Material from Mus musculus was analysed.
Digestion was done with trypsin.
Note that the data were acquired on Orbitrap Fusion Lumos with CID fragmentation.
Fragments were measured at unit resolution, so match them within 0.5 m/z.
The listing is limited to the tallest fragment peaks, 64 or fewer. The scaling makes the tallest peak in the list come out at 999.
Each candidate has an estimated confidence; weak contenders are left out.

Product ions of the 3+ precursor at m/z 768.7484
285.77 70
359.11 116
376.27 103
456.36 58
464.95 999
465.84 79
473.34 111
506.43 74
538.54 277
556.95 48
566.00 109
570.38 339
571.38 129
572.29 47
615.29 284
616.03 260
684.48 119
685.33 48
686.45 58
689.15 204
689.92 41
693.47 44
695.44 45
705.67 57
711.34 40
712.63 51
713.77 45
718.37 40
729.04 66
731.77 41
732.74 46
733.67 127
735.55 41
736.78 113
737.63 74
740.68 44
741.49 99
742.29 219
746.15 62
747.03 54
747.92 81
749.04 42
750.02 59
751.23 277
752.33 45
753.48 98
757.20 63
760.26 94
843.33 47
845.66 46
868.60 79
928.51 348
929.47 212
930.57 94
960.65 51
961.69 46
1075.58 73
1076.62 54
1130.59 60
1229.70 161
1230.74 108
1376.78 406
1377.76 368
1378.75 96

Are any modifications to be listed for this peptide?
Yes, specifically a TMT 6/10/11-plex tag on the N-terminus, oxidation on M12 and a TMT 6/10/11-plex tag on K16.

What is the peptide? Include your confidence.
(tmt)-ELTLNSDQVFPM(ox)NPPK(tmt)
Posterior probability: 99%

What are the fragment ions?
mz,ion
376.27,y1
473.34,y2
570.38,y3
285.77,y3(2+)
684.48,y4
928.51,y6
464.95,y6(2+)
1075.58,y7
538.54,y7(2+)
686.45,b4
1130.59,b8
566.00,b8(2+)
1229.70,b9
615.29,b9(2+)
1376.78,b10
689.15,b10(2+)
556.95,b8-18(2+)
571.38,y3+i
685.33,y4+i
929.47,y6+i
1076.62,y7+i
1230.74,b9+i
1377.76,b10+i

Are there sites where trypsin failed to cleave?
The peptide contains none.

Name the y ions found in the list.
y1, y2, y3, y4, y6 and y7.